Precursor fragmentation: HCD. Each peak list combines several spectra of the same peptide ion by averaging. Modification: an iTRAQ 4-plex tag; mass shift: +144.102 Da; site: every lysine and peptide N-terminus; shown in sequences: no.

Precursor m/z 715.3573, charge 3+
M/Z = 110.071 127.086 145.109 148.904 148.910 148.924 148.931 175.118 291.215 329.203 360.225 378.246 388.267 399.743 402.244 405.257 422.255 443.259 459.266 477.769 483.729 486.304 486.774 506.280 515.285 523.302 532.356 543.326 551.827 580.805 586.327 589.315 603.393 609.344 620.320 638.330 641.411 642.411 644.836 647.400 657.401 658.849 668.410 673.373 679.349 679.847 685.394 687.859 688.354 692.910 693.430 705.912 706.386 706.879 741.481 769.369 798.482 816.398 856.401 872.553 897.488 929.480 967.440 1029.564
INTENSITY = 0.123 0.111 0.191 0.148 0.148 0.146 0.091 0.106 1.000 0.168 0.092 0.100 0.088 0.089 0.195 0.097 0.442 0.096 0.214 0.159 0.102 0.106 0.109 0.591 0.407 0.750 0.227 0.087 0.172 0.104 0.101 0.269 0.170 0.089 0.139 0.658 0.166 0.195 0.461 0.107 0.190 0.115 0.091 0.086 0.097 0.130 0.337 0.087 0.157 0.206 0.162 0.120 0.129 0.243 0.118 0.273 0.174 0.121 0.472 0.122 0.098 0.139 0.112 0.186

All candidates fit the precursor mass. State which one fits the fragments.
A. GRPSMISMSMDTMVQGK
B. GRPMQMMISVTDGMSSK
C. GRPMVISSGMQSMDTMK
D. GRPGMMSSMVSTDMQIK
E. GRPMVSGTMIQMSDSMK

Option: C; peptide: GRPMVISSGMQSMDTMK.

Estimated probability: 99%
Labelled peaks: 291.215: y1 | 523.302: y3 | 638.330: y4 | 506.280: y3-NH3 | 856.401: y6 | 644.836: b11++ | 422.255: y2 | 515.285: b9++ | 685.394: b5 | 769.369: y5 | 145.109: intact tag | 657.401: a5 | 1029.564: b9 | 798.482: b6 | 477.769: b8-H2O++ | 688.354: b12++ | 620.320: y4-H2O | 679.847: b12-H2O++ isotope | 967.440: y7-NH3 | 486.774: b8++ | 580.805: b10++ | 483.729: y7-H2O++ | 586.327: b4 | 679.349: b12-H2O++ | 443.259: b7++ | 399.743: b6++